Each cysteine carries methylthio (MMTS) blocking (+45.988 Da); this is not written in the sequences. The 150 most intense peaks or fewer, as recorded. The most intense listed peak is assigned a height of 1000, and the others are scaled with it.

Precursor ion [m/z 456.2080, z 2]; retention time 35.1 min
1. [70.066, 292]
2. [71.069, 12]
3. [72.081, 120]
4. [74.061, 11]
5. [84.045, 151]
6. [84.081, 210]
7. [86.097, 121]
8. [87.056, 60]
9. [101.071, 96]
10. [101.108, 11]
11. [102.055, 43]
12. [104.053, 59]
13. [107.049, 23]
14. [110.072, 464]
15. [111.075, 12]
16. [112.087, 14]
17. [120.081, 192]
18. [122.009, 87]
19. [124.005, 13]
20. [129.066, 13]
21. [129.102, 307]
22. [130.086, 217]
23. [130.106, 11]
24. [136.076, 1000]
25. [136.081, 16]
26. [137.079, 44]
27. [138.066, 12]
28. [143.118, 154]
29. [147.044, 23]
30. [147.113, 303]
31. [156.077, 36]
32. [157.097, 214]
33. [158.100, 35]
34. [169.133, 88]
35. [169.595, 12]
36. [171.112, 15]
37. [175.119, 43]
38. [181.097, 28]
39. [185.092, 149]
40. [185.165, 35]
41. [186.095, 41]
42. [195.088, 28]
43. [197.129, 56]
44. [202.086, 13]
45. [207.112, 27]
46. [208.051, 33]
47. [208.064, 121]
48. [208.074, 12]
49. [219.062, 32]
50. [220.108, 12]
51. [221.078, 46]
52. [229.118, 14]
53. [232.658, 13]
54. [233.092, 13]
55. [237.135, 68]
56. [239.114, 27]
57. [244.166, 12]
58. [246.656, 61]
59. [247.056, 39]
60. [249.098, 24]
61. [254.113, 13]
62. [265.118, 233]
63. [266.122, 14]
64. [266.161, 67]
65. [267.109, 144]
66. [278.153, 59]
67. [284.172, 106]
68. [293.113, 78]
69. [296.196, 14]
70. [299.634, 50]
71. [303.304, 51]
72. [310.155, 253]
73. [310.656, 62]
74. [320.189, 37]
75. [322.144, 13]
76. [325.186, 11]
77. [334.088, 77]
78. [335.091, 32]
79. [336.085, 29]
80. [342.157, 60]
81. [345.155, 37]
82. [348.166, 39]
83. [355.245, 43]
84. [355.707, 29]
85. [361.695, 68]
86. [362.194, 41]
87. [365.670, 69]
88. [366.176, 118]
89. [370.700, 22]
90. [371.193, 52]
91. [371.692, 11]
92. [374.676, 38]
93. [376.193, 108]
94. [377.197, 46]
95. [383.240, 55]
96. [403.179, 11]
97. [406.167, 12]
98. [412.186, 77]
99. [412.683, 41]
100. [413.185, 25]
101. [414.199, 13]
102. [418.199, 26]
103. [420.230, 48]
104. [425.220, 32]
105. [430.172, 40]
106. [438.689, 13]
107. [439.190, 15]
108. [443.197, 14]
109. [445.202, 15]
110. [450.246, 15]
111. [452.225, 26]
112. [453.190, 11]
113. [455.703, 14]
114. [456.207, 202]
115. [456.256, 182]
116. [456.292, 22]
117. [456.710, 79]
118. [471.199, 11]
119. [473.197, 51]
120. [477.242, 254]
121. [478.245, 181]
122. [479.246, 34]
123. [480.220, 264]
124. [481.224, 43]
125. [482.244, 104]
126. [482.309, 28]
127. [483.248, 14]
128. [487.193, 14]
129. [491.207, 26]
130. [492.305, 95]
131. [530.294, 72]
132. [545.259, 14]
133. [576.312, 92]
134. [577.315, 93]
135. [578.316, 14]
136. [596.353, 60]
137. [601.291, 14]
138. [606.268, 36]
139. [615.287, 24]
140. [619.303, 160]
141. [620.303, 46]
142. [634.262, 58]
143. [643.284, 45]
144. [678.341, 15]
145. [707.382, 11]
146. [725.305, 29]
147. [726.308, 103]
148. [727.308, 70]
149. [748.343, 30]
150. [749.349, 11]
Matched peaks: 147.113 y1+, 278.153 y2+, 425.220 y3+, 482.244 y4+, 619.303 y5+, 310.155 y5++, 748.343 y6+, 374.676 y6++, 293.113 b2+, 430.172 b3+, 487.193 b4+, 634.262 b5+, 129.102 y1-H2O+, 130.086 y1-NH3+, 365.670 y6-H2O++, 265.118 a2+, 606.268 a5+, 456.207 prec++, 342.157 HGF internal, 471.199 EHGF internal, 473.197 HGFM internal, 84.045 E-H2O immonium, 84.081 K-NH3 immonium, 101.108 K immonium, 102.055 E immonium, 104.053 M immonium, 110.072 H immonium, 120.081 F immonium, 136.076 Y immonium, 111.075 H immonium isotope, 130.106 y1-H2O+ isotope, 137.079 Y immonium isotope, 266.122 a2+ isotope, 310.656 y5++ isotope, 456.710 prec++ isotope, 483.248 y4+ isotope, 620.303 y5+ isotope, 749.349 y6+ isotope
ID: YEHGFMK
Confidence: almost certain, 99%
Close rivals: none
Molecular formula: C42H58N10O11S | Calculated mass: 910.4007 Da | Share of listed intensity explained: 45% | Bonds covered: 6 of 6 | From protein: Histone-lysine N-methyltransferase SETD5 (Setd5, Q5XJV7) | Protein positions: 1029-1035 | Organism: Mus musculus | Residues whose order the peaks leave open: none
Probable co-eluting peptide: HEVNYQNVVHK (3+), giving 267.109 b2+, 284.172 y2+, 366.176 b3+, 383.240 y3+, 480.220 b4+, 482.309 y4+, 596.353 y5+, 643.284 b5+

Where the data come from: The sample was taken from Mus musculus. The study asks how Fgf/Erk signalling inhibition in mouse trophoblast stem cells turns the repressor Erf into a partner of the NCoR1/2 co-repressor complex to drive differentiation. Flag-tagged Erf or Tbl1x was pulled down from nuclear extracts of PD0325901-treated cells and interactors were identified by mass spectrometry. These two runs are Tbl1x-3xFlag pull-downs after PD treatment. Conditions of this sample: strain: TSGFP trophoblast stem cell line; material: trophoblast stem cells; genotype: Tbl1x-3xFlag overexpression; treatment: PD0325901; dose: 3 µM; extract: anti-FLAG co-immunoprecipitation of nuclear extract, on-bead digest; method: Q Exactive HF. Protease used: trypsin. MS/MS fragmentation: HCD.